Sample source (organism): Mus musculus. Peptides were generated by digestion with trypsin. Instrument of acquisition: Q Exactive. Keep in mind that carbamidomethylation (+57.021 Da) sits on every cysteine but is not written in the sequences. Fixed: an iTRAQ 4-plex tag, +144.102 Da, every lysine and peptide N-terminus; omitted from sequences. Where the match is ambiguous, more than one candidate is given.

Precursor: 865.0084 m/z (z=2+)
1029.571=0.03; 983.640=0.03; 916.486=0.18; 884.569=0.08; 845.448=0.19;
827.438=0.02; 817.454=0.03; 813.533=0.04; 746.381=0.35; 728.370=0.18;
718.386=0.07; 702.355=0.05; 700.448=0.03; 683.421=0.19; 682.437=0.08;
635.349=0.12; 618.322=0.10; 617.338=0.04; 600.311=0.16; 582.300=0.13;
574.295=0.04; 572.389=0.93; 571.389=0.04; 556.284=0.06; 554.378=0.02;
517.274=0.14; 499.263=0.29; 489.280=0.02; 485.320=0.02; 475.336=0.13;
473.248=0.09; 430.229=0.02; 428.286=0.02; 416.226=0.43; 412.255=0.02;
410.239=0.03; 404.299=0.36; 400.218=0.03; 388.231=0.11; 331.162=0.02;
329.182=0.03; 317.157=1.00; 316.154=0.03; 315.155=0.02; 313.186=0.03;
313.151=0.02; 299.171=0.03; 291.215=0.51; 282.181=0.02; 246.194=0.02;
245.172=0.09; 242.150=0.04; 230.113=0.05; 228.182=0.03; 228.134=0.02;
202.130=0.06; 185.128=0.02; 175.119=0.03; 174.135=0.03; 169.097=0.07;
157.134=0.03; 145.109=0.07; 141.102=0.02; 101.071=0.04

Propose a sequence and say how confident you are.
GDVTTQVALQPALK
Probability: 99%

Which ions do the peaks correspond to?
101.071  imm Q
141.102  PA-28 internal
145.109  intact tag
157.134  AL-28 internal
169.097  PA internal
174.135  a1
185.128  AL internal
202.130  b1
228.134  QV internal
230.113  TQ internal
242.150  LQ internal
282.181  PAL internal
291.215  y1
299.171  QVA internal
313.151  TTQ-18 internal
313.186  ALQ internal
317.157  b2
329.182  TQV internal
331.162  TTQ internal
388.231  a3
400.218  TQVA internal
404.299  y2
410.239  ALQP internal
412.255  QVAL internal
416.226  b3
430.229  VTTQ internal
475.336  y3
489.280  a4
499.263  b4-18
517.274  b4
554.378  y4-18
572.389  y4
600.311  b5-18
618.322  b5
683.421  y5-17
700.448  y5
718.386  a6
728.370  b6-18
746.381  b6
813.533  y6
817.454  a7
827.438  b7-18
845.448  b7
884.569  y7
916.486  b8
983.640  y8
1029.571  b9

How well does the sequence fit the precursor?
m/z (calc) = 865.0085; error = -0.2 ppm.

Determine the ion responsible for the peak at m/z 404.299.
m/z: 404.299 | Ion: y2 | Description: the last 2 residues (LK), charge 1+